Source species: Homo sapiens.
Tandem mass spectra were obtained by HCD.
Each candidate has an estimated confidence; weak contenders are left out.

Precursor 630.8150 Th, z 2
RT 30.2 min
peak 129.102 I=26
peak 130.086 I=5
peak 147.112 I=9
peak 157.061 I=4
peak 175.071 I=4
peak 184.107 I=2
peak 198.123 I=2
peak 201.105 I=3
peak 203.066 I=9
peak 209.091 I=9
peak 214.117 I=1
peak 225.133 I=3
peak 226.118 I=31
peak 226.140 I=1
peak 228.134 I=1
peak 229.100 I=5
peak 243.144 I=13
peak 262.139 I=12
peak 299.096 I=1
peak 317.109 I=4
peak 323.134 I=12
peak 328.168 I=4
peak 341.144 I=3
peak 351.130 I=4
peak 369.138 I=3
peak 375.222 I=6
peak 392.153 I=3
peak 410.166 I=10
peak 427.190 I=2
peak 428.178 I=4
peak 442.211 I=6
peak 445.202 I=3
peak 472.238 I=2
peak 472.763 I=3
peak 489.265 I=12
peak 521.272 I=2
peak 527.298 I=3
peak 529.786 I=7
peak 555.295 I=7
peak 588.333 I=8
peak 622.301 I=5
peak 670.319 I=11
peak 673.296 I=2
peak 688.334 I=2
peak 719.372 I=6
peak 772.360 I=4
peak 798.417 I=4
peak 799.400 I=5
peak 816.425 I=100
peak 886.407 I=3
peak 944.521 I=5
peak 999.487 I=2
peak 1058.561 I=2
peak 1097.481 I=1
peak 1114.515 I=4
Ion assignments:
ion	m/z
y7+	816.425
y1-H2O+	129.102
internal-NK	243.144
y2+	262.139
y4+	489.265
internal-PMVNLD	670.319
b2+	203.066
y1+	147.112
y5+	588.333
y9++	529.786
internal-PMVNL	555.295
internal-PMVN	442.211
y3+	375.222
y6+	719.372
internal-PM	229.100
y7-NH3+	799.400
y1-NH3+	130.086
precursor-NH3++	622.301
y8+	944.521
internal-PMV	328.168
b7+	772.360
b10+	1114.515
y7-H2O+	798.417
a2+	175.071
b4-NH3+	428.178
b3+	317.109
b8+	886.407
y8++	472.763
internal-PM-CO	201.105
b4+	445.202
y9+	1058.561
b9+	999.487
b4-H2O+	427.190
y9-NH3++	521.272
y4-NH3+	472.238
b6+	673.296
internal-NL	228.134
b3-H2O+	299.096
internal-VN	214.117
b10-NH3+	1097.481
Peptide: SDNKPMVNLDK (99%)
Chemical formula: C52H89N15O19S; Calculated monoisotopic mass: 1259.6180 Da; Precursor mass error: -2.0 ppm; Bond coverage: 9 of 10; Protein match: SAP domain-containing ribonucleoprotein (SARNP, P82979); Protein positions: 139-149; Neutral mass: 1259.615 Da